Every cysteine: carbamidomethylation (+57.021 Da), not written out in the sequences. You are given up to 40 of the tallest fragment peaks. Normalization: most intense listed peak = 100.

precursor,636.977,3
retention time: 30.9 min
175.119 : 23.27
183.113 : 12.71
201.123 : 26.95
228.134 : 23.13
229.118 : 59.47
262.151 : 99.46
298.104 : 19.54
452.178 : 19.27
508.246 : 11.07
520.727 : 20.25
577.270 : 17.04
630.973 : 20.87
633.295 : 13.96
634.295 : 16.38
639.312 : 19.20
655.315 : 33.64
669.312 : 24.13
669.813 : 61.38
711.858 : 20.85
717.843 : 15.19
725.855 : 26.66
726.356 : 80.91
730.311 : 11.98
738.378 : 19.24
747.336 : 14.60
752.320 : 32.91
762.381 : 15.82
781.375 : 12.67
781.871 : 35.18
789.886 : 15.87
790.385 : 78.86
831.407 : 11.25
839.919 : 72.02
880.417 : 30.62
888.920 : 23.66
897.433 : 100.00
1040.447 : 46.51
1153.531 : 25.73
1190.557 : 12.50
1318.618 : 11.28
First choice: QGEATLGVICKDEFGER (99%)
Chemical formula: C80H129N23O29S
Intensity explained: 28%
Bonds covered: 8 of 16
Residues the ladder does not order: Q1-A4, G7-V8, D12-E16
Matched peaks: y8 1040.447; y11++ 655.315; y6 752.320; y7 880.417; y9 1153.531; y1 175.119; precursor-H2O+++ 630.973; y12++ 711.858; y8++ 520.727; b3-NH3 298.104; b8-H2O 738.378; b7-H2O 639.312; y9++ 577.270; y13++ 762.381

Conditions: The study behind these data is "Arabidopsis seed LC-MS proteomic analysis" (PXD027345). Biological source: Arabidopsis thaliana. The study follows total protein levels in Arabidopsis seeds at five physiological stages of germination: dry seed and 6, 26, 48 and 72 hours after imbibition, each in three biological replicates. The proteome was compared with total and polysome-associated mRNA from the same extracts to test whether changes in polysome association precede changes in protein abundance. The sample: strain: Columbia-0; material: germinating seeds; genotype: wild type; extract: total protein, chloroform/methanol precipitation, tryptic digest. The proteins underwent trypsin digestion. Instrument: Q Exactive HF, HCD.